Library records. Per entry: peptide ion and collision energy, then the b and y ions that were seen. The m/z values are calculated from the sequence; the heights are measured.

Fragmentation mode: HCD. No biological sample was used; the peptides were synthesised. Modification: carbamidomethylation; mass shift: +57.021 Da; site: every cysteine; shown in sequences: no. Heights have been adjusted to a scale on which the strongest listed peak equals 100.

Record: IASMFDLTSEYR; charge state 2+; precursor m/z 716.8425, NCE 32
[
- 175.119 <14> "y1"
- 185.128 <61> "b2"
- 272.160 <57> "b3"
- 338.182 <32> "y2"
- 403.201 <3> "b4"
- 467.225 <7> "y3"
- 515.746 <2> "y8 2+"
- 550.269 <2> "b5"
- 554.257 <30> "y4"
- 581.266 <1> "y9 2+"
- 655.305 <57> "y5"
- 665.296 <3> "b6"
- 768.389 <62> "y6"
- 778.380 <1> "b7"
- 883.416 <85> "y7"
- 1030.484 <100> "y8"
- 1161.525 <25> "y9"
- 1248.557 <68> "y10"
- 1319.594 <25> "y11"
]

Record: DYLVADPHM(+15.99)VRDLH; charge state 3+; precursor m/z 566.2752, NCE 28
[
- 156.077 <15> "y1"
- 269.161 <9> "y2"
- 279.098 <59> "b2"
- 392.182 <27> "b3"
- 462.229 <9> "y7 2+"
- 491.250 <4> "b4"
- 510.756 <100> "y8 2+"
- 540.289 <2> "y4"
- 562.287 <1> "b5"
- 568.269 <10> "y9 2+"
- 603.788 <44> "y10 2+"
- 639.357 <3> "y5"
- 653.322 <52> "y11 2+"
- 709.864 <40> "y12 2+"
- 786.393 <3> "y6"
- 923.452 <1> "y7"
- 1020.504 <3> "y8"
]

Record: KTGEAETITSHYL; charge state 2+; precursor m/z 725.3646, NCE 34
[
- 132.102 <9> "y1"
- 230.150 <27> "b2"
- 287.171 <5> "b3"
- 295.165 <64> "y2"
- 416.214 <16> "b4"
- 432.224 <93> "y3"
- 466.240 <7> "b9 2+"
- 487.251 <14> "b5"
- 519.256 <41> "y4"
- 578.286 <55> "b11 2+"
- 616.294 <32> "b6"
- 620.304 <50> "y5"
- 659.817 <25> "b12 2+"
- 717.341 <34> "b7"
- 733.388 <14> "y6"
- 830.425 <36> "b8"
- 834.436 <18> "y7"
- 931.473 <27> "b9"
- 963.478 <14> "y8"
- 1018.505 <100> "b10"
- 1034.515 <23> "y9"
- 1155.564 <20> "b11"
- 1163.558 <9> "y10"
- 1220.579 <32> "y11"
- 1321.627 <27> "y12"
]

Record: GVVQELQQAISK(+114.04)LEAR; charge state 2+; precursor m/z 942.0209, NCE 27
[
- 157.097 <5> "b2"
- 175.119 <15> "y1"
- 246.156 <24> "y2"
- 256.166 <14> "b3"
- 375.199 <27> "y3"
- 384.224 <11> "b4"
- 488.283 <30> "y4"
- 513.267 <36> "b5"
- 626.351 <33> "b6"
- 685.891 <3> "y11 2+"
- 730.421 <22> "y5"
- 750.412 <13> "y12 2+"
- 754.409 <19> "b7"
- 814.442 <30> "y13 2+"
- 817.453 <100> "y6"
- 854.965 <4> "b15 2+"
- 863.976 <35> "y14 2+"
- 882.468 <19> "b8"
- 913.510 <7> "y15 2+"
- 930.537 <50> "y7"
- 953.505 <36> "b9"
- 1001.574 <69> "y8"
- 1066.589 <30> "b10"
- 1129.632 <77> "y9"
- 1153.621 <5> "b11"
- 1257.691 <81> "y10"
- 1370.775 <43> "y11"
- 1395.759 <6> "b12"
- 1499.818 <25> "y12"
- 1508.843 <7> "b13"
- 1627.876 <10> "y13"
- 1637.886 <5> "b14"
- 1708.923 <3> "b15"
]

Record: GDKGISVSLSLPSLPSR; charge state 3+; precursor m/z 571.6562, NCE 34
[
- 175.119 <3> "y1"
- 280.164 <2> "y5 2+"
- 328.690 <25> "y6 2+"
- 359.204 <12> "y3"
- 471.256 <5> "b5"
- 472.288 <6> "y4"
- 472.756 <1> "b10 2+"
- 558.288 <4> "b6"
- 559.320 <15> "y5"
- 656.373 <100> "y6"
- 744.389 <6> "b8"
- 769.457 <4> "y7"
- 856.489 <7> "y8"
- 857.473 <4> "b9"
- 944.505 <5> "b10"
- 1057.589 <1> "b11"
]

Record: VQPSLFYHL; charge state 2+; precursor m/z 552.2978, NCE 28
[
- 228.134 <43> "b2"
- 269.161 <13> "y2"
- 432.224 <8> "y3"
- 438.734 <35> "y7 2+"
- 579.293 <7> "y4"
- 692.377 <5> "y5"
- 779.409 <7> "y6"
- 876.461 <100> "y7"
]

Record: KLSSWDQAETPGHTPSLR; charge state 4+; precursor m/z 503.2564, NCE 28
[
- 175.119 <14> "y1"
- 242.186 <11> "b2"
- 288.828 <3> "y8 3+"
- 301.668 <4> "b5 2+"
- 329.218 <9> "b3"
- 355.701 <12> "y6 2+"
- 359.182 <9> "b6 2+"
- 384.212 <9> "y7 2+"
- 416.250 <11> "b4"
- 423.211 <8> "b7 2+"
- 432.738 <100> "y8 2+"
- 458.730 <4> "b8 2+"
- 472.288 <32> "y4"
- 483.262 <64> "y9 2+"
- 547.783 <27> "y10 2+"
- 573.336 <20> "y5"
- 583.302 <69> "y11 2+"
- 602.330 <19> "b5"
- 647.331 <13> "y12 2+"
- 704.844 <14> "y13 2+"
- 717.357 <34> "b6"
- 767.416 <12> "y7"
- 845.415 <19> "b7"
- 864.469 <27> "y8"
- 916.452 <7> "b8"
]